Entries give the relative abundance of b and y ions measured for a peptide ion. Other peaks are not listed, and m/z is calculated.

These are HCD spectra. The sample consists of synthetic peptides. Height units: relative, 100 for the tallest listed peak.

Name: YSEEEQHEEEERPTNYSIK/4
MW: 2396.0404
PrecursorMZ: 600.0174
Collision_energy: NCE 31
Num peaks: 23
147.113 25 y1
251.103 18 b2
260.197 8 y2
347.229 4 y3
411.721 1 y7^2+
489.772 4 y8^2+
510.292 2 y4
544.594 8 y13^3+
554.293 20 y9^2+
587.280 2 y14^3+
618.815 5 y10^2+
630.294 7 y15^3+
673.308 22 y16^3+
683.336 12 y11^2+
713.291 1 b17^3+
716.322 36 y17^3+
745.333 100 y18^3+
747.857 25 y12^2+
816.387 35 y13^2+
822.436 7 y7
880.416 12 y14^2+
944.385 10 b15^2+
1009.458 10 y16^2+

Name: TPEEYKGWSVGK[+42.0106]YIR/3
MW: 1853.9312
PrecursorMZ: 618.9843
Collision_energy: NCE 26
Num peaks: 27
175.119 9 y1
199.108 26 b2
288.203 3 y2
328.150 6 b3
339.700 14 y5^2+
389.235 11 y6^2+
432.751 6 y7^2+
451.266 20 y3
457.193 6 b4
496.230 11 b8^2+
539.746 9 b9^2+
589.280 9 b10^2+
618.348 60 y10^2+
620.256 6 b5
621.372 11 y4
678.393 100 y5
699.880 29 y11^2+
748.351 3 b6
764.401 37 y12^2+
777.462 26 y6
784.375 6 b13^2+
828.923 97 y13^2+
864.494 37 y7
877.449 43 y14^2+
991.452 6 b8
1078.484 6 b9
1107.595 17 y9

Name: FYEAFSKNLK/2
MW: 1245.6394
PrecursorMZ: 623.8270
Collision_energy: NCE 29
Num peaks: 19
147.113 10 y1
260.197 4 y2
311.139 47 b2
368.721 1 y6^2+
374.240 9 y3
404.240 6 y7^2+
440.182 21 b3
468.761 20 y8^2+
502.335 5 y4
511.219 9 b4
550.293 43 y9^2+
589.367 23 y5
658.287 2 b5
736.435 38 y6
807.472 62 y7
936.515 100 y8
987.457 5 b8
1099.578 14 y9
1100.541 9 b9

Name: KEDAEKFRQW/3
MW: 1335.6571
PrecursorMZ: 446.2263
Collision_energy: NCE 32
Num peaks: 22
187.090 2 b3^2+
205.097 29 y1
258.145 4 b2
333.156 3 y2
373.172 8 b3
382.714 15 y5^2+
424.711 1 b7^2+
444.209 7 b4
447.235 10 y6^2+
482.754 16 y7^2+
489.257 37 y3
540.267 20 y8^2+
566.791 4 b9^2+
573.251 10 b5
604.788 30 y9^2+
636.325 100 y4
701.346 1 b6
764.420 34 y5
848.415 1 b7
893.463 13 y6
964.500 4 y7
1079.527 1 y8

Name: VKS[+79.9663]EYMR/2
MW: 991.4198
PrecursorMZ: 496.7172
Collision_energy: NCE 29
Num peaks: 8
175.119 21 y1
228.171 44 b2
306.159 9 y2
447.183 100 y6^2+
469.223 22 y3
598.265 42 y4
765.264 71 y5
893.359 5 y6

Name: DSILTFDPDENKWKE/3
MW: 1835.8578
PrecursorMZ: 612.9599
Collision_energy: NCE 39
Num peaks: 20
148.060 29 y1
203.066 49 b2
276.155 53 y2
316.150 31 b3
417.211 7 y6^2+
429.234 13 b4
462.235 22 y3
474.725 4 y7^2+
523.251 100 y8^2+
530.282 5 b5
580.765 11 y9^2+
590.330 20 y4
654.299 4 y10^2+
704.373 18 y5
704.823 2 y11^2+
833.415 20 y6
948.442 20 y7
1045.495 76 y8
1160.522 15 y9
1307.590 4 y10